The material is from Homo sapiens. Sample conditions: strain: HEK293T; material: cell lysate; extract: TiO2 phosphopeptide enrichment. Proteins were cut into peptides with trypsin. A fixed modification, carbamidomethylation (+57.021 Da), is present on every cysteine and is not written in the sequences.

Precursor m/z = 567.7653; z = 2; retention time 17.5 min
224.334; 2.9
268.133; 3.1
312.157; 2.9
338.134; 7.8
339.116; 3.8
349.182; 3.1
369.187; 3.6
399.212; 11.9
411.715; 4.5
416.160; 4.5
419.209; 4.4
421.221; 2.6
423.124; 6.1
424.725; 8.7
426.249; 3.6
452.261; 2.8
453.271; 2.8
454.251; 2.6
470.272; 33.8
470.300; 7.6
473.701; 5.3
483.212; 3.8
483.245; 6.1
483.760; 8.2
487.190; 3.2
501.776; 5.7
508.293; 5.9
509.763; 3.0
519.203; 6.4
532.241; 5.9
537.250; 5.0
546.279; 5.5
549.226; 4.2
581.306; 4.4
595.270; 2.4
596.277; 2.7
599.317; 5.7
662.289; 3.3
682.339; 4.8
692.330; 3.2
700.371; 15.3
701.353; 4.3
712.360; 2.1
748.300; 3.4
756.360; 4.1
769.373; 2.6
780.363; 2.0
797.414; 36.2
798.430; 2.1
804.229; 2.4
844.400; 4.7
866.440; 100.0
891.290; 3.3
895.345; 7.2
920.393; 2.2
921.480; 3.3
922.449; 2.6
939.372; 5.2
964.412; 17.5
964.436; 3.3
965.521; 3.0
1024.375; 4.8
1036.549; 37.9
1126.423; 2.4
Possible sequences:
1. AVS(ph)PTEPTPR: secure, 99%
Modified residues: phosphorylation on S3
Error: +3.7 ppm
Intensity explained: 49%
Bond coverage: 6 of 9
Measured neutral mass: 1133.516 Da
Residues the ladder does not order: P7-R10
Explained peaks: {"470.27": "y4", "599.32": "y5", "700.37": "y6", "797.41": "y7", "399.21": "y7++", "964.41": "y8", "532.24": "y9++", "452.26": "y4-H2O", "581.31": "y5-H2O", "866.44": "y8-H3PO4", "473.70": "y8-H2O++"}